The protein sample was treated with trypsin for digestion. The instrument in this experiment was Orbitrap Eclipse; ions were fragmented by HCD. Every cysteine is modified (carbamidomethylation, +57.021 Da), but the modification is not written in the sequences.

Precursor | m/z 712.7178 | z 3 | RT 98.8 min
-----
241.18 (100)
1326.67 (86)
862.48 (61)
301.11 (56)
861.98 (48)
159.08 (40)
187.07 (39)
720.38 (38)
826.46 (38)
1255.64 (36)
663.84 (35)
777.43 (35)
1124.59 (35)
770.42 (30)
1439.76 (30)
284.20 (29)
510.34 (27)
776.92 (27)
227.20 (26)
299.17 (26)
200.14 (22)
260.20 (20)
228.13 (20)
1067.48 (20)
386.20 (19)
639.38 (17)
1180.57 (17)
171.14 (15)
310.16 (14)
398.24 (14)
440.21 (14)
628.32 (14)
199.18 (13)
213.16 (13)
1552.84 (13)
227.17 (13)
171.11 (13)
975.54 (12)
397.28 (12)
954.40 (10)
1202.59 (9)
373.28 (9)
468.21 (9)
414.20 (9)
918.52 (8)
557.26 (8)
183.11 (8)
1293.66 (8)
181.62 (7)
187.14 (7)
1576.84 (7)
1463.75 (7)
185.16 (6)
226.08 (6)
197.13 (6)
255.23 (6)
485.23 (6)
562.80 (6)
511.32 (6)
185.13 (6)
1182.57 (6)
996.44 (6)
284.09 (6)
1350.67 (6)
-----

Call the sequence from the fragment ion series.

With a charge of 3+, the precursor at m/z 712.7178 amounts to 2135.132 Da as a neutral molecule.

y series (read from the C-terminus; start 19.018, water plus a proton):
y2 260.20: +241.18 = a gap that may be K + L/I (this step gives no order)
y3 373.28: +113.08 = L/I
y4 510.34: +137.06 = H
y5 639.38: +129.04 = E
y6 770.42: +131.04 = M
y7 1124.59: +354.17 = K(+226.08)
y8 1255.64: +131.05 = M
y9 1326.67: +71.03 = A
y10 1439.76: +113.09 = L/I
y11 1552.84: +113.08 = L/I
MH+ minus the last y ion: 583.30 = a gap that this step does not resolve

b series read N-terminus first; origin at a proton (1.007):
b(n) 187.07: +186.06 = a gap that may be W, or A + D, or E + G (this step gives no order)
b(n) 301.11: +114.04 = N
b(n) 414.20: +113.09 = L/I
b(n) 485.23: +71.03 = A

Given the precursor mass, the b ion at 485.23 and the y ion at 1552.84 break bonds that are 99.08 apart: V

Together the steps give [186.06]NLAVLLAMK[Biotin]MEHL[241.18], with each open stretch written as its mass. L = Leu or Ile.

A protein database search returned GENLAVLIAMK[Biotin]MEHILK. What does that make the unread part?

GE weighs 186.064, for the gap of 186.06.
LK weighs 241.179, for the gap of 241.18.
Whole peptide: calculated 2135.131 Da, measured 2135.132.

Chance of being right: 90%
Peak assignments: 159.08 -> a2 | 171.11 -> internal-AV | 185.13 -> internal-LA | 185.16 -> internal-VL-CO | 187.07 -> b2 | 187.14 -> y3++ | 199.18 -> internal-LI-CO | 200.14 -> internal-NL-CO | 213.16 -> internal-VL | 227.17 -> internal-LI | 228.13 -> internal-NL | 260.20 -> y2 | 284.09 -> b3-NH3 | 284.20 -> internal-LAV | 299.17 -> internal-NLA | 301.11 -> b3 | 373.28 -> y3 | 386.20 -> a4 | 397.28 -> internal-LAVL | 398.24 -> internal-NLAV | 414.20 -> b4 | 468.21 -> b5-NH3 | 485.23 -> b5 | 510.34 -> y4 | 557.26 -> internal-AMK[Biotin] | 562.80 -> y7++ | 628.32 -> y8++ | 639.38 -> y5 | 663.84 -> y9++ | 720.38 -> y10++ | 770.42 -> y6 | 776.92 -> y11++ | 777.43 -> y11++ M+1 | 826.46 -> y12++ | 861.98 -> y13++ | 862.48 -> y13++ M+1 | 918.52 -> y14++ | 975.54 -> y15++ | 1124.59 -> y7 | 1255.64 -> y8 | 1326.67 -> y9 | 1439.76 -> y10 | 1552.84 -> y11